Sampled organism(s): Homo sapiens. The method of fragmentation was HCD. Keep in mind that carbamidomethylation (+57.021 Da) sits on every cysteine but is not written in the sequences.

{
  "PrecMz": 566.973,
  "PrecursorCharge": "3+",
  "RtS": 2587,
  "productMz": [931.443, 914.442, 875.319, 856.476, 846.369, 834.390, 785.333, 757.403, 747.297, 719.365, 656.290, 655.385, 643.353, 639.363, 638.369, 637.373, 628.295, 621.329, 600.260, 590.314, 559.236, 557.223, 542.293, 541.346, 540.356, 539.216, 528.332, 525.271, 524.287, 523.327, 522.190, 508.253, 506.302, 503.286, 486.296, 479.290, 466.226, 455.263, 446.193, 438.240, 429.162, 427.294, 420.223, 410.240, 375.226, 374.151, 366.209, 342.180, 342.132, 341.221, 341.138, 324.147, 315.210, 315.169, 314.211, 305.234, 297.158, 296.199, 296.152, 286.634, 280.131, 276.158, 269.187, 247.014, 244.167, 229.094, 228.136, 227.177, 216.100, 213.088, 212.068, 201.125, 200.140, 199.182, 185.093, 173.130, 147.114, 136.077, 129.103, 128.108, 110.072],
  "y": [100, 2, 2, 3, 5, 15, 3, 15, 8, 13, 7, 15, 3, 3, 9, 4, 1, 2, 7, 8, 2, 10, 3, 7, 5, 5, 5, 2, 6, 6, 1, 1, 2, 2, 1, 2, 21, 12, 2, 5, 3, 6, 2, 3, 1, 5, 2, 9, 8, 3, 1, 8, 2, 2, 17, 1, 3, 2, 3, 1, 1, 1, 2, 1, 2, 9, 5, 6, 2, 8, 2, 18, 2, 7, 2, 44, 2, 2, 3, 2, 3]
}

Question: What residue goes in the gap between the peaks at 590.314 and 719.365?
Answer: Observed 129.051, residue mass 129.043, matched to glutamate (E).

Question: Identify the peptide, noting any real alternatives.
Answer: SILINNIPDESQVEK
Confidence in the match: confident

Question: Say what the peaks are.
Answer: 147.114 -> y1, 276.158 -> y2, 375.226 -> y3, 503.286 -> y4, 590.314 -> y5, 719.365 -> y6, 834.390 -> y7, 931.443 -> y8, 466.226 -> y8^2+, 201.125 -> b2, 314.211 -> b3, 427.294 -> b4, 655.385 -> b6, 129.103 -> y1-H2O, 628.295 -> y11-NH3^2+, 296.199 -> b3-H2O, 523.327 -> b5-H2O, 637.373 -> b6-H2O, 173.130 -> a2, 185.093 -> internal PD-CO, 199.182 -> internal IL-CO, 200.140 -> internal IN-CO, 213.088 -> internal PD, 216.100 -> internal SQ, 227.177 -> internal IL, 228.136 -> internal IN, 229.094 -> internal NN, 297.158 -> internal SQV-H2O, 315.169 -> internal SQV, 341.221 -> internal LIN, 342.132 -> internal PDE, 342.180 -> internal INN, 429.162 -> internal PDES, 455.263 -> internal LINN, 557.223 -> internal PDESQ, 656.290 -> internal PDESQV

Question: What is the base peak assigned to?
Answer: The peak at m/z 931.443 is the ion y8, which here means the last 8 residues (PDESQVEK), charge 1+.

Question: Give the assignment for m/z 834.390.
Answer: What appears at m/z 834.390 is y7, namely the last 7 residues (DESQVEK), charge 1+.

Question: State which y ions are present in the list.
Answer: y1, y2, y3, y4, y5, y6, y7 and y8.